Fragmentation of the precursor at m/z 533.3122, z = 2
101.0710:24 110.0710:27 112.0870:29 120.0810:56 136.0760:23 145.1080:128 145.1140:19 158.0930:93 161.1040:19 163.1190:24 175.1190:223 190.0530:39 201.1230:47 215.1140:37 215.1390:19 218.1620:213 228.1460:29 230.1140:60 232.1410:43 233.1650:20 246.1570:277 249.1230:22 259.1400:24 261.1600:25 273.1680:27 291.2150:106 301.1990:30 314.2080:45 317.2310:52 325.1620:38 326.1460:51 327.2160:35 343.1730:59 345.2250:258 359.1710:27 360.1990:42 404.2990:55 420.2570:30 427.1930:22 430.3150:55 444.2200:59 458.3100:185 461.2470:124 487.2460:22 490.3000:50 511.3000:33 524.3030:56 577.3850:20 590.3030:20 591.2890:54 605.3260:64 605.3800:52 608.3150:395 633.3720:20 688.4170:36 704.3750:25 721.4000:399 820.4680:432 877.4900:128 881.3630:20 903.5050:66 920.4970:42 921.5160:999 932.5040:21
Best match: (itraq4)-TVIFTQGR
Certainty: fairly high, 90%
Lower-ranked matches: none close
Formula: C45[13C]3H80N13[15N]O13 | Calculated monoisotopic mass: 1064.6100 Da | Mass error: -0.2 ppm | Share of listed intensity explained: 62% | Bond coverage: 7 of 7 | Neutral mass: 1064.610 Da | Residues whose order the peaks leave open: none
Matched peaks: 101.0710 is Imm-Q, 112.0870 is Imm-R-NH3, 120.0810 is Imm-F, 145.1080 is intact tag, 158.0930 is y1-NH3, 175.1190 is y1, 215.1140 is y2-NH3, 218.1620 is a1, 230.1140 is internal TQ, 232.1410 is y2, 233.1650 is internal IF-CO, 246.1570 is b1, 249.1230 is internal FT, 261.1600 is internal IF, 317.2310 is a2, 327.2160 is b2-H2O, 343.1730 is y3-NH3, 345.2250 is b2, 360.1990 is y3, 430.3150 is a3, 444.2200 is y4-NH3, 458.3100 is b3, 461.2470 is y4, 524.3030 is prec-H2O^2+, 577.3850 is a4, 590.3030 is y5-H2O, 591.2890 is y5-NH3, 605.3800 is b4, 608.3150 is y5, 688.4170 is b5-H2O, 704.3750 is y6-NH3, 721.4000 is y6, 820.4680 is y7

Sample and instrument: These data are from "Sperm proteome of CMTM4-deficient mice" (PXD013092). Sampled organism(s): Mus musculus. Sample details: material: sperm; itraq mix: Cmtm4 knockout and wild type. Proteins were cut into peptides with trypsin. The mass spectrometer used for acquisition was Q Exactive.